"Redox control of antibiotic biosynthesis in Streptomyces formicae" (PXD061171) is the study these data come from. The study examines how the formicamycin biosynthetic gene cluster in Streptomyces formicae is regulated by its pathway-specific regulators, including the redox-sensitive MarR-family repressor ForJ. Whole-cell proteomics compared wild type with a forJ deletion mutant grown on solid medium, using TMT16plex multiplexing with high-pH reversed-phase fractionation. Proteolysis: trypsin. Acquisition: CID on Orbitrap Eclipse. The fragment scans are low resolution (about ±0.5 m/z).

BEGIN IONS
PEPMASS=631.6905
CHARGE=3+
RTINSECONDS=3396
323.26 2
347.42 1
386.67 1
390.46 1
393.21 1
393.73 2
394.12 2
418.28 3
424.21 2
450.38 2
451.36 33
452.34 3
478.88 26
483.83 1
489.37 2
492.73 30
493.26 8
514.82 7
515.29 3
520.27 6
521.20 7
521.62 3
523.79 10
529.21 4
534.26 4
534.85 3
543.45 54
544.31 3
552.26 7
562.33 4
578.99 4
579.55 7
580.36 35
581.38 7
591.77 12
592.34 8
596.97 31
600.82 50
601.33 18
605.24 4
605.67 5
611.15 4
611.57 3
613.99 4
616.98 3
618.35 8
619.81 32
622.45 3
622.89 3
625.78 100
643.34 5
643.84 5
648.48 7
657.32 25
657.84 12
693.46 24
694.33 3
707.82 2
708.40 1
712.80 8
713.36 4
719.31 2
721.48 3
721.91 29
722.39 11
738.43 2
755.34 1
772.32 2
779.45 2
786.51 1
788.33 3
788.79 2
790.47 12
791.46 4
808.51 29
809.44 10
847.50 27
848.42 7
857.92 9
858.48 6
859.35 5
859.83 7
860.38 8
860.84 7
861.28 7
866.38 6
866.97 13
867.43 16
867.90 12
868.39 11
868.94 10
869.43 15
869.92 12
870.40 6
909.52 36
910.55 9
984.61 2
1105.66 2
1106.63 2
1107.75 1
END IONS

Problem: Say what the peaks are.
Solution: 451.36 = y1 +K(tmtpro); 580.36 = y2 +E; 693.46 = y3 +L; 808.51 = y4 +D; 909.52 = y5 +T; 523.79 = y6²⁺ +H; 418.28 = b1 +(tmtpro)-L; 489.37 = b2 +A; 618.35 = b3 +E; 790.47 = b5 +TA; 847.50 = b6 +G; 984.61 = b7 +H; 543.45 = b8²⁺ +T; 600.82 = b9²⁺ +D; 657.32 = b10²⁺ +L; 721.91 = b11²⁺ +E; 562.33 = y2-H2O; 591.77 = b9-H2O²⁺; 492.73 = b7²⁺ or y11³⁺; 625.78 = precursor-H2O³⁺; 452.34 = y1 13C; 581.38 = y2 13C; 694.33 = y3 13C; 809.44 = y4 13C; 848.42 = b6 13C; 910.55 = y5 13C

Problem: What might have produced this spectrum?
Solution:
1) (tmtpro)-LAETAGHTDLEK(tmtpro) - very high

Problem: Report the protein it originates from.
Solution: Siderophore biosynthesis non-ribosomal peptide synthetase modules (KY5_3423, A0A291Q9R1), residues 2410 to 2421.